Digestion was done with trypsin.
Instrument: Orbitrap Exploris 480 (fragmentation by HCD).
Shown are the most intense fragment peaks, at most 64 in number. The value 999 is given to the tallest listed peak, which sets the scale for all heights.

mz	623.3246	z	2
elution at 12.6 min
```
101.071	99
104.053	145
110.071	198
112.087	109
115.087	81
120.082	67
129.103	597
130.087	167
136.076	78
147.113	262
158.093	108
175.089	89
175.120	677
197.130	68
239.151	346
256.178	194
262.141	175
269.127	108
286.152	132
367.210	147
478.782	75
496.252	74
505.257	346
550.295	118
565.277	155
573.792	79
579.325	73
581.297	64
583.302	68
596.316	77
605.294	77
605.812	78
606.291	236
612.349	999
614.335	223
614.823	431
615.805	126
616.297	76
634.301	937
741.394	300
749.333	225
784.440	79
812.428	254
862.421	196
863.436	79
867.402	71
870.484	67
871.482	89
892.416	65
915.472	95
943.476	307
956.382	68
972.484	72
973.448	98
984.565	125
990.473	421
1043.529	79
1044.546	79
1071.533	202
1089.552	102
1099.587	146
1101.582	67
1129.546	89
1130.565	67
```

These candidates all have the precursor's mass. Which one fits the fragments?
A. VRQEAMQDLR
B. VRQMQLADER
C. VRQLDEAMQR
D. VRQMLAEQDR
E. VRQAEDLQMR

Option: C; peptide: VRQLDEAMQR. The matched b and y ions number 6 for A, 6 for B, 13 for C, 6 for D and 7 for E.

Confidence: 0.99
Peaks accounted for: 175.120: y1, 505.257: y4, 634.301: y5, 749.333: y6, 862.421: y7, 990.473: y8, 573.792: y9++, 256.178: b2, 612.349: b5, 741.394: b6, 812.428: b7, 943.476: b8, 1071.533: b9, 158.093: y1-NH3, 286.152: y2-NH3, 616.297: y5-H2O, 973.448: y8-NH3, 1129.546: y9-NH3, 565.277: y9-NH3++, 239.151: b2-NH3, 367.210: b3-NH3, 784.440: a7, 915.472: a8, 101.071: imm(Q), 104.053: imm(M), 112.087: imm(R-NH3)